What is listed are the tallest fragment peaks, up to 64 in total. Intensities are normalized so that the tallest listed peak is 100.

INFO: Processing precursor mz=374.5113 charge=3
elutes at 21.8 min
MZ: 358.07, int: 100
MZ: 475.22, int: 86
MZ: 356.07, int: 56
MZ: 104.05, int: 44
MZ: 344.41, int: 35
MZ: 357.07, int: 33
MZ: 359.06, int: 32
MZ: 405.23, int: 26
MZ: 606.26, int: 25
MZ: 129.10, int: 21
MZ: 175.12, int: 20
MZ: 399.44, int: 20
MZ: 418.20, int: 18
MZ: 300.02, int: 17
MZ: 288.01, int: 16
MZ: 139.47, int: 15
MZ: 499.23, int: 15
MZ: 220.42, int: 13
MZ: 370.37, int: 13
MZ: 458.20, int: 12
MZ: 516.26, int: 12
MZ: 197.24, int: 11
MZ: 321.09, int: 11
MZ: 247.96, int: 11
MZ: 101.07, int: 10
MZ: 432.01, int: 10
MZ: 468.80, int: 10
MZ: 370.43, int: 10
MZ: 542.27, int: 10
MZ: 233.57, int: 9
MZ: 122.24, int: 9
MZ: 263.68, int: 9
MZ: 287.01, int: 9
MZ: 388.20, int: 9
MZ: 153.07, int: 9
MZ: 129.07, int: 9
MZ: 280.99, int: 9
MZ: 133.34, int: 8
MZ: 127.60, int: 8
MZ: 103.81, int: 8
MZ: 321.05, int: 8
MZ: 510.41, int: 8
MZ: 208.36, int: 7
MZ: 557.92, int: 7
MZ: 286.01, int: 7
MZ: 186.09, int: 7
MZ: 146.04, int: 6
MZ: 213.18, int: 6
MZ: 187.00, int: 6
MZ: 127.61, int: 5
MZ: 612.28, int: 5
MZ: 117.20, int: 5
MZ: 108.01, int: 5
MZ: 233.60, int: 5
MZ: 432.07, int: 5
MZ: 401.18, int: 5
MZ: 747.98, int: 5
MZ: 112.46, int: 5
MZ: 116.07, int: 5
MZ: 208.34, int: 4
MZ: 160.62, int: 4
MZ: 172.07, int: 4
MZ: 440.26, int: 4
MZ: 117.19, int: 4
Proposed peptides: {"KMAGQMGNER": "99%"}
Formula: C43H76N16O15S2
Calculated mass: 1120.5117 Da
Explained intensity: 27%
From protein: Large ribosomal subunit protein uL3 (rplC, P60440)
What each peak is:
MZ: 358.07, int: 100, ann: unknown
MZ: 475.22, int: 86, ann: y4
MZ: 356.07, int: 56, ann: unknown
MZ: 104.05, int: 44, ann: imm M
MZ: 344.41, int: 35, ann: unknown
MZ: 357.07, int: 33, ann: unknown
MZ: 359.06, int: 32, ann: unknown
MZ: 405.23, int: 26, ann: unknown
MZ: 606.26, int: 25, ann: y5
MZ: 129.10, int: 21, ann: unknown
MZ: 175.12, int: 20, ann: y1
MZ: 399.44, int: 20, ann: unknown
MZ: 418.20, int: 18, ann: y3
MZ: 300.02, int: 17, ann: unknown
MZ: 288.01, int: 16, ann: unknown
MZ: 139.47, int: 15, ann: unknown
MZ: 499.23, int: 15, ann: b5-NH3
MZ: 220.42, int: 13, ann: unknown
MZ: 370.37, int: 13, ann: unknown
MZ: 458.20, int: 12, ann: y4-NH3
MZ: 516.26, int: 12, ann: b5
MZ: 197.24, int: 11, ann: unknown
MZ: 321.09, int: 11, ann: unknown
MZ: 247.96, int: 11, ann: unknown
MZ: 101.07, int: 10, ann: imm Q
MZ: 432.01, int: 10, ann: unknown
MZ: 468.80, int: 10, ann: unknown
MZ: 370.43, int: 10, ann: unknown
MZ: 542.27, int: 10, ann: unknown
MZ: 233.57, int: 9, ann: unknown
MZ: 122.24, int: 9, ann: unknown
MZ: 263.68, int: 9, ann: unknown
MZ: 287.01, int: 9, ann: unknown
MZ: 388.20, int: 9, ann: b4
MZ: 153.07, int: 9, ann: unknown
MZ: 129.07, int: 9, ann: unknown
MZ: 280.99, int: 9, ann: unknown
MZ: 133.34, int: 8, ann: unknown
MZ: 127.60, int: 8, ann: unknown
MZ: 103.81, int: 8, ann: unknown
MZ: 321.05, int: 8, ann: unknown
MZ: 510.41, int: 8, ann: unknown
MZ: 208.36, int: 7, ann: unknown
MZ: 557.92, int: 7, ann: unknown
MZ: 286.01, int: 7, ann: unknown
MZ: 186.09, int: 7, ann: unknown
MZ: 146.04, int: 6, ann: unknown
MZ: 213.18, int: 6, ann: unknown
MZ: 187.00, int: 6, ann: unknown
MZ: 127.61, int: 5, ann: unknown
MZ: 612.28, int: 5, ann: unknown
MZ: 117.20, int: 5, ann: unknown
MZ: 108.01, int: 5, ann: unknown
MZ: 233.60, int: 5, ann: unknown
MZ: 432.07, int: 5, ann: unknown
MZ: 401.18, int: 5, ann: y3-NH3
MZ: 747.98, int: 5, ann: unknown
MZ: 112.46, int: 5, ann: unknown
MZ: 116.07, int: 5, ann: unknown
MZ: 208.34, int: 4, ann: unknown
MZ: 160.62, int: 4, ann: unknown
MZ: 172.07, int: 4, ann: unknown
MZ: 440.26, int: 4, ann: unknown
MZ: 117.19, int: 4, ann: unknown

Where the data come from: The sample: material: cell-free expression reaction (PURE system); time: 16 h at 37 °C; extract: tryptic digest. The digestion used trypsin. Analysis was carried out on Q Exactive.